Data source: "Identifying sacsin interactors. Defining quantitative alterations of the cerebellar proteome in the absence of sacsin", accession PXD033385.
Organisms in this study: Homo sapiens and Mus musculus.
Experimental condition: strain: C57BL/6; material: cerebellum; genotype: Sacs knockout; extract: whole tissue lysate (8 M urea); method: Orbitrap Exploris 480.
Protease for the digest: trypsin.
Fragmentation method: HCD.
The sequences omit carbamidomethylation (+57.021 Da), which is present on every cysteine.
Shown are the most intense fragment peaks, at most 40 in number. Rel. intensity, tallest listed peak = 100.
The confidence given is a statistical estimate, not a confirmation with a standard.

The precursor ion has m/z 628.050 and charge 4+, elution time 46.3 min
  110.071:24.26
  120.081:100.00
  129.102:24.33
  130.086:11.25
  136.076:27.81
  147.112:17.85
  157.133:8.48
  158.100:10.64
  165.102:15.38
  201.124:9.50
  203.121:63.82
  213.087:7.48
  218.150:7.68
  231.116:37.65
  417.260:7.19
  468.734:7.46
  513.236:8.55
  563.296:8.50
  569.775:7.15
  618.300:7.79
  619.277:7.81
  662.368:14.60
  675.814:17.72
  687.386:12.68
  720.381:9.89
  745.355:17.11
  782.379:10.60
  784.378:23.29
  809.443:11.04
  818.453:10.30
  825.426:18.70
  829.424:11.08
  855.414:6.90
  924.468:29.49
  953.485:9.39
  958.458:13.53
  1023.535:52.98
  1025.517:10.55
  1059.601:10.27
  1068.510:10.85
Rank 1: FQSSHHSTDITSLDQYVERMK (very likely, 90%)
Modifications: none | Molecular formula: C107H165N31O37S | Calculated mass: 2508.1703 Da | Matched intensity: 40% | Bond coverage: 7 of 20 | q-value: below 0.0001 | Source protein: Endoplasmin (Hsp90b1, P08113) | Residues: 512-532 | Protein's organism: Mus musculus | Precursor neutral mass: 2508.171 Da
Fragment ions:
* 147.112 = y1
* 563.296 = y4
* 662.368 = y5
* 825.426 = y6
* 953.485 = y7
* 1068.510 = y8
* 745.355 = y19^3+
* 129.102 = y1-H2O
* 130.086 = y1-NH3
* 468.734 = y7-NH3^2+
* 110.071 = immonium H
* 120.081 = immonium F
* 136.076 = immonium Y